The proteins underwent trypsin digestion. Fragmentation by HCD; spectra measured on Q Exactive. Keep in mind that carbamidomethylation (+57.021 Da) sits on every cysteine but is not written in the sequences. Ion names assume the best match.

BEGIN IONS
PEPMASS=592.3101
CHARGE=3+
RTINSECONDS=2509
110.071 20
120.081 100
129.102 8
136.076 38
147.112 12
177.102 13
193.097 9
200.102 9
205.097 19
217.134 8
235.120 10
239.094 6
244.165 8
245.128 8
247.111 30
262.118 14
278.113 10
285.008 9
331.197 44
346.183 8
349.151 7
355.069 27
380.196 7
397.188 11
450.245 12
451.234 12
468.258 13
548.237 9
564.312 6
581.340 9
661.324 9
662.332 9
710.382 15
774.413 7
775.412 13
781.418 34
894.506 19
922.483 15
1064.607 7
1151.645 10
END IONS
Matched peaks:
  147.11 y1
  331.20 y3
  468.26 y4
  581.34 y5
  710.38 y6
  781.42 y7
  894.51 y8
  1064.61 y10
  1151.65 y11
  205.10 b2
  262.12 b3
  129.10 y1-18
  450.25 y4-18
  564.31 y5-17
  177.10 a2
  200.10 internal AQ
  235.12 internal HP
  278.11 internal GGY
  349.15 internal GGYA
  110.07 immonium H
  120.08 immonium F
  136.08 immonium Y
Top candidate: FGGYAQSGLLAEIHPSK
Confidence: 99%
Calculated mass: 1773.9050 Da
Error: +2.0 ppm
Cleavages seen: 11 of 16
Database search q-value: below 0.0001
Observed mass: 1773.908 Da
Residues whose order the peaks leave open: F1-G2, Y4-Q6, G8-L9, P15-S16